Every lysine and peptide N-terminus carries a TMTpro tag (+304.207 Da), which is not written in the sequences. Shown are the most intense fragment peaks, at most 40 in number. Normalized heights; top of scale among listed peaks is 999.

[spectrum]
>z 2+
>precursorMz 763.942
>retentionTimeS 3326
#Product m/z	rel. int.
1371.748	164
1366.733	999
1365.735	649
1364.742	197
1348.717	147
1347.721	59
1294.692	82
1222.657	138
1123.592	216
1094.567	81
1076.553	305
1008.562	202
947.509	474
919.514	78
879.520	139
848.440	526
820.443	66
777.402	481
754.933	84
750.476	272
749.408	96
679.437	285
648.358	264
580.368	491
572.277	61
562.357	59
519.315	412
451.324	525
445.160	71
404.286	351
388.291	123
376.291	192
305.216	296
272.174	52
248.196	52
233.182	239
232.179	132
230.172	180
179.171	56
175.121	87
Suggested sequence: VDEEAVEK [99%]
Mods: only the fixed ones; Calculated mass: 1525.8485 Da; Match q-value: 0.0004; Source protein: Tyrosine-protein kinase BAZ1B (Baz1b, Q9Z277); Residues the ladder does not order: none
Annotated peaks:
- tag ion, 305.216
- a(1), 376.291
- b(1), 404.286
- int DEEA, 445.160
- y(1), 451.324
- b(2), 519.315
- y(2)-H2O, 562.357
- y(2), 580.368
- b(3), 648.358
- y(3), 679.437
- a(4), 749.408
- y(4), 750.476
- precursor-H2O++, 754.933
- b(4), 777.402
- a(5), 820.443
- b(5), 848.440
- y(5), 879.520
- a(6), 919.514
- b(6), 947.509
- y(6), 1008.562
- b(7), 1076.553
- y(7), 1123.592

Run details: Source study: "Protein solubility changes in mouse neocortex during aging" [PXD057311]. Species sampled: Mus musculus. The study examines how protein solubility changes in mouse neocortex during aging, profiling the insoluble proteome (insolubilome) as a readout of proteostasis. Neocortex tissue fractions from mice of different ages were labelled with 18-plex TMT, pooled and fractionated, so every run contains all conditions. Recorded for this sample: run type: fraction series; material: neocortex; fraction: basic pH fraction 30. The peptides come from proteins digested with trypsin. Instrument: Orbitrap Exploris 480, HCD.